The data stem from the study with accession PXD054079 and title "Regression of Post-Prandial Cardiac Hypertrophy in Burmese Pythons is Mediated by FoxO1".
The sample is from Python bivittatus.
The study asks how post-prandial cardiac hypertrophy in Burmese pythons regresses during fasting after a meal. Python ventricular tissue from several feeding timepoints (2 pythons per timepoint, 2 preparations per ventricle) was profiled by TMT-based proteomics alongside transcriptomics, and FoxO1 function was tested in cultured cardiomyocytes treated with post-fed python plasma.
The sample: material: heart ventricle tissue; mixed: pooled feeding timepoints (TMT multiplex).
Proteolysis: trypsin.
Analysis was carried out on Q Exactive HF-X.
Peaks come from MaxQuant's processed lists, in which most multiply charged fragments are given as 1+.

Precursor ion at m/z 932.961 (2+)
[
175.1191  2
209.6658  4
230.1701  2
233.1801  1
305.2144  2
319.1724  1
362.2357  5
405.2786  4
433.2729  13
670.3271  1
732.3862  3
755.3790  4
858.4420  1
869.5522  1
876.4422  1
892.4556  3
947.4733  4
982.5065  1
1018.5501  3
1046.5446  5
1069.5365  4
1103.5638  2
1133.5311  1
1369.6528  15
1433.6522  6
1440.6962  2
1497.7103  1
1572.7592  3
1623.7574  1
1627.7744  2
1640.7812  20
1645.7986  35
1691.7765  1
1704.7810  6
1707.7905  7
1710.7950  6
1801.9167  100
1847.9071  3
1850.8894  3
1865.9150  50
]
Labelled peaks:
| m/z | ion |
|---|---|
| 175.1191 | y1 +R |
| 319.1724 | y3 +GS |
| 1133.5311 | y13 |
| 362.2357 | b1 +[TMTpro]-G |
| 433.2729 | b2 +A |
| 732.3862 | b5 +P[Oxidation]GE |
| 876.4422 | b7 +SG |
| 947.4733 | b8 +A |
| 1046.5446 | b9 +V |
| 1103.5638 | b10 +G |
| 755.3790 | y9-64 |
| 982.5065 | y12-64 |
| 1069.5365 | y13-64 |
| 405.2786 | a2 |
| 1018.5501 | a9 |
| 305.2144 | cleaved tag |
Hits:
  [TMTpro]-GAP[Oxidation]GESGAVGPAGAM[Oxidation]GSR (prob. 30%)
  [TMTpro]-GAP[Oxidation]GESGAVGP[Oxidation]AGAMGSR (prob. 5%)
  other (prob. 65%)
The site of the modification is ambiguous.